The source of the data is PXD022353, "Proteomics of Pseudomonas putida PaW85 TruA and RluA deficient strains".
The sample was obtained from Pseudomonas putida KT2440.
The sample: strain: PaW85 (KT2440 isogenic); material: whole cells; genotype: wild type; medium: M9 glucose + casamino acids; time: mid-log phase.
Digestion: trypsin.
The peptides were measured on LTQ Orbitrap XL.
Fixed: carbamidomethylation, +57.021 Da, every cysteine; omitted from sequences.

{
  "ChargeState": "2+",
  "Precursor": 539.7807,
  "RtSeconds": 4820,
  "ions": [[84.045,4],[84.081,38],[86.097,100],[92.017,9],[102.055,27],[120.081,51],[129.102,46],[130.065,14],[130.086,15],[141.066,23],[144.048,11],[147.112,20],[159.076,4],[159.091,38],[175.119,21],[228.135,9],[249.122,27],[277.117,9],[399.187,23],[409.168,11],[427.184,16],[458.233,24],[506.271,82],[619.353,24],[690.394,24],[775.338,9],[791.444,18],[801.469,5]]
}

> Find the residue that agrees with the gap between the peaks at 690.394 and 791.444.
Taking the difference yields 101.050, in agreement with threonine (T), residue mass 101.048.

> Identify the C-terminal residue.
Arginine, R.

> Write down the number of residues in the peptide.
10 residues long.

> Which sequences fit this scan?
GTETALPYAR, probability 99%

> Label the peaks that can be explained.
{"y1": 175.119, "y4": 506.271, "y5": 619.353, "y6": 690.394, "y7": 791.444, "b2": 159.076, "b2-H2O": 141.066, "Imm-E-H2O": 84.045, "Imm-L/I": 86.097, "Imm-E": 102.055}